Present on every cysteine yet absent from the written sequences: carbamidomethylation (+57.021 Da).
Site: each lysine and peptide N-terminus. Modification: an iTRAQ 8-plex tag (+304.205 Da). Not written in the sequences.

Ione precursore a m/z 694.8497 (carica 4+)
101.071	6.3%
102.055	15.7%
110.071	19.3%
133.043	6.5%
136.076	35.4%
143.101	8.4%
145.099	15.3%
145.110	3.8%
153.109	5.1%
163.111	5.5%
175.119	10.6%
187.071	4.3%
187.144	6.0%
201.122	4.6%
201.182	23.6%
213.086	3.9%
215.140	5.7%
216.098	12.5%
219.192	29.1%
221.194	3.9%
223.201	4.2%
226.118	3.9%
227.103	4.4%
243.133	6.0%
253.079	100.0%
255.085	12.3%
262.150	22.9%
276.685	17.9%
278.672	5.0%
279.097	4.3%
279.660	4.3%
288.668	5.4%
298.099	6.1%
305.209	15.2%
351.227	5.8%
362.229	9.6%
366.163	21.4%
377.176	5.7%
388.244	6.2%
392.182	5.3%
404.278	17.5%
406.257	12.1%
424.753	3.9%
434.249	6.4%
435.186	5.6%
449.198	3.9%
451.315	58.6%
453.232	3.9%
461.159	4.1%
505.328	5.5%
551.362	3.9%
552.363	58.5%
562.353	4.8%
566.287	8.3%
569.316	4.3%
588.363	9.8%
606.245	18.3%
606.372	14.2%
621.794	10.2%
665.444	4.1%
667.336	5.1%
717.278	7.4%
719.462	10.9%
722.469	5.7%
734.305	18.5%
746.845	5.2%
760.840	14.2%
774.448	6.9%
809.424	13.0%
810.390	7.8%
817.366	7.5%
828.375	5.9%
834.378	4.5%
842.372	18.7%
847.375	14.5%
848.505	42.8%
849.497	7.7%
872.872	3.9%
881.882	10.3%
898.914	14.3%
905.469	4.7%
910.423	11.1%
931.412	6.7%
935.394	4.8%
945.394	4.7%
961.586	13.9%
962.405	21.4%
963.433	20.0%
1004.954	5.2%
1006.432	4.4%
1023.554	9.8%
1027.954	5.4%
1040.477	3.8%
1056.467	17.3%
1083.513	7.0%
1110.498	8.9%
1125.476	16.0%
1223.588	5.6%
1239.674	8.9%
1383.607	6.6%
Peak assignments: 451.315 y1 | 552.363 y2 | 276.685 y2^2+ | 665.444 y3 | 722.469 y4 | 406.257 b1 | 566.287 b2 | 667.336 b3 | 910.423 b5 | 1110.498 b7 | 1223.588 b8 | 1383.607 b9 | 760.840 b10^2+ | 842.372 b11^2+ | 898.914 b12^2+ | 963.433 b13^2+ | 1027.954 b14^2+ | 1056.467 b15^2+ | 1239.674 y8-NH3 | 461.159 int(CHY) | 101.071 Q immonium | 102.055 E immonium | 110.071 H immonium | 133.043 C(cam) immonium | 136.076 Y immonium | 305.209 intact tag
Sequence: TCTQDAEICHYLEEGLTK (confident)
Elemental formula: C104[13C]14H190N30[15N]2O40S2 | Theoretical neutral mass: 2775.3669 Da | Intensity explained: 35% | Bond coverage: 15 of 17 | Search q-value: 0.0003 | Organism: Penaeus vannamei | Measured neutral mass: 2775.370 Da | Order not fixed by the main ion series: Q4-D5, A6-E7

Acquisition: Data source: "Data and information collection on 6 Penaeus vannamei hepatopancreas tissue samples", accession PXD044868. The sample was sourced from Penaeus vannamei. Experimental condition: material: hepatopancreas; treatment: white spot syndrome virus infection; time: 12 h post infection. Proteins were proteolysed with trypsin. MS/MS acquired on Q Exactive HF.